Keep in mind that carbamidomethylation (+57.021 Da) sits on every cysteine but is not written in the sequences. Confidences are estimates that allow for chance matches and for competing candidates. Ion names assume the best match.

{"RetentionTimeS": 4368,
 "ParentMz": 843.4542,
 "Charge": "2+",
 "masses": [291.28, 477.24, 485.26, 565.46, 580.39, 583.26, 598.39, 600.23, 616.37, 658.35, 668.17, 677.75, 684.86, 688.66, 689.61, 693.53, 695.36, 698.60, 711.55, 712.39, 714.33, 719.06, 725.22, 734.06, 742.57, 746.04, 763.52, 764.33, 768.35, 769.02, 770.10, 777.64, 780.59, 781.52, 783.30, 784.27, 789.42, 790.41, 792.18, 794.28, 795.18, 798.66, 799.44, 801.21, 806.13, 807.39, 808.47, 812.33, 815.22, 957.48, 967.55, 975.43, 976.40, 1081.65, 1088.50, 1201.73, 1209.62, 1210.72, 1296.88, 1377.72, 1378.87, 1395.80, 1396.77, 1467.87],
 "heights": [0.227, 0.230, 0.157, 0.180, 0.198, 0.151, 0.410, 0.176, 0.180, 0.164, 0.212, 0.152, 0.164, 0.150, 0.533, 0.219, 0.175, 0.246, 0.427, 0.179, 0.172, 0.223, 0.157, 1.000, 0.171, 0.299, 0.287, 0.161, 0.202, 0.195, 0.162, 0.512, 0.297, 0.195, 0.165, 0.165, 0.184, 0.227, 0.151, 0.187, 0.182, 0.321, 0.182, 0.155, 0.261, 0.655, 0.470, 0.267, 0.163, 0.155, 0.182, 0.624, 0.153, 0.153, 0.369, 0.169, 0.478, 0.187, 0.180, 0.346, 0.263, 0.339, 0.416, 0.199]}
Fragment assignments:
- y3 +ASN, 291.28
- y5 +SV, 477.24
- y9, 975.43
- y10 +L, 1088.50
- y11 +L, 1201.73
- b5, 485.26
- b6 +L, 598.39
- b7 +L, 711.55
- b9 +QQ, 967.55
- b11 +LE, 1209.62
- b13 +SV, 1395.80
- y9-H2O, 957.48
- b6-H2O, 580.39
- b7-H2O, 693.53
- b13-H2O, 1377.72
- b7 isotope, 712.39
- y9 isotope, 976.40
- b11 isotope, 1210.72
- b13-H2O isotope, 1378.87
Match: TQAALLLQQLESVASN - 90%
PTMs: none; Chemical formula: C72H124N20O26; Calculated mass: 1684.8996 Da; Mass error: -3.4 ppm; Matched intensity: 32%; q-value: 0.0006; Measured neutral mass: 1684.894 Da; Stretches of unproven order: T1-L5, L10-E11, S12-V13, A14-N16

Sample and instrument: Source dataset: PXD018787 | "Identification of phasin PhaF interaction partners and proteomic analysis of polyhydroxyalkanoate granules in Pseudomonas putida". The sample material stems from Pseudomonas putida KT2440. Recorded for this sample: strain: KT2440; material: PHA granules; medium: M63 nitrogen-limited minimal medium with 15 mM sodium octanoate; time: 24 hours; extract: sucrose gradient granule isolation. The protease here was trypsin. The measurements used LTQ Orbitrap Velos as the mass spectrometer and CID for fragmentation. Fragment masses are of low resolution, good to about 0.5 m/z.